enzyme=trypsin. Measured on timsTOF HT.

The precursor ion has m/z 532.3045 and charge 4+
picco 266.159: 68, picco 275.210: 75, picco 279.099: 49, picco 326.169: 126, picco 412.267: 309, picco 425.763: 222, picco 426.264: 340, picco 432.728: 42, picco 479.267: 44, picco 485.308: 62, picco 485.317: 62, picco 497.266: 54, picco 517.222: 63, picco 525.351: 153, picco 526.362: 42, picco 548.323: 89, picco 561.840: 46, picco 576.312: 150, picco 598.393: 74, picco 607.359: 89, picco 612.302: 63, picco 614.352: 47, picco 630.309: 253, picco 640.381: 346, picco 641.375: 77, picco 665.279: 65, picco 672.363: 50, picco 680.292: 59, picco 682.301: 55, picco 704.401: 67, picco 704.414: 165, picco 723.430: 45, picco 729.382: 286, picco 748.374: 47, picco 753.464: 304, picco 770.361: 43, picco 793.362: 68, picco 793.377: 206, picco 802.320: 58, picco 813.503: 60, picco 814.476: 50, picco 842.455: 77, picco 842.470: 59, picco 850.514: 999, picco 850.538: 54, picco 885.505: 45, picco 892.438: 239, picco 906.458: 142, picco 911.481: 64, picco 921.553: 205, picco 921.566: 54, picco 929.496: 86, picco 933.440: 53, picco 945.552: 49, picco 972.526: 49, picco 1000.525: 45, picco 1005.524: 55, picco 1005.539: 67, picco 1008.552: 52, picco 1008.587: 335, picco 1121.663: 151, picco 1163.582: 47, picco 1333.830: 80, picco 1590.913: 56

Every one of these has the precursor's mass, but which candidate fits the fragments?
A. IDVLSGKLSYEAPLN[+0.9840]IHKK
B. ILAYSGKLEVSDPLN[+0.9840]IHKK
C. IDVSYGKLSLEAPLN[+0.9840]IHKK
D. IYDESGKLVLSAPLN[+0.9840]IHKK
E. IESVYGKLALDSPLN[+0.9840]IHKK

Option D. b and y ions matched in the spectrum: 8 for A, 7 for B, 8 for C, 15 for D and 7 for E.

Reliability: 0.99
Labelled peaks: y2 at 275.210, int(YD) at 279.099, y3 at 412.267, y7^2 at 425.763, y4 at 525.351, int(PLN[+0.9840]IH) at 576.312, y5 at 640.381, b6 at 665.279, int(PLN[+0.9840]IHK) at 704.414, y6 at 753.464, b7 at 793.377, y7 at 850.514, b8 at 906.458, y8 at 921.553, b9 at 1005.524, y9 at 1008.587, y10 at 1121.663, y12 at 1333.830